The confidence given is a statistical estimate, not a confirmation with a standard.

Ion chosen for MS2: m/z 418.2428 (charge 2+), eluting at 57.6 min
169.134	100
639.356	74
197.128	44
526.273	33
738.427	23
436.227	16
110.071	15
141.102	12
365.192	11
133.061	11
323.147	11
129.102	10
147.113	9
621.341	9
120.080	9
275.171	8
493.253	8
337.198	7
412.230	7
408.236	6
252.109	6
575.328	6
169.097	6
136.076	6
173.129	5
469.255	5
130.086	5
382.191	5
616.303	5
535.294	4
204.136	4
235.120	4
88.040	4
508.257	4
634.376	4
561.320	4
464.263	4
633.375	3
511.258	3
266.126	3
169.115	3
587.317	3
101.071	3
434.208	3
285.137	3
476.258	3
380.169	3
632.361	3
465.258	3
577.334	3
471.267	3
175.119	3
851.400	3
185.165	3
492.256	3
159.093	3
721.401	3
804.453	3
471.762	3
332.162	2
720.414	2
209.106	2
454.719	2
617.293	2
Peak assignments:
y1 +K 147.113
y2 +G 204.136
y3 +A 275.171
y4 +H 412.230
y5 +G 469.255
y6 +G 526.273
y7 +I 639.356
y8 +V 738.427
b2 +PV 197.128
b6 561.320
b7 +A 632.361
y1-18 129.102
y1-17 130.086
y8-17 721.401
a2 169.134
int GGH 252.109
int GHA 266.126
int GGHA 323.147
int IGGH 365.192
imm. H 110.071
Likeliest peptide: PVIGGHAGK
Confidence: 0.99
Molecular formula: C37H62N12O10
Mass error: -0.2 ppm
Bond coverage: 8 of 8
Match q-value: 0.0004
Taxon: Mus musculus
Termini: one end was not made by the enzyme

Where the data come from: Organism: Mus musculus. The enzyme used for digestion was trypsin. MS/MS on Orbitrap Exploris 480, fragmentation by HCD.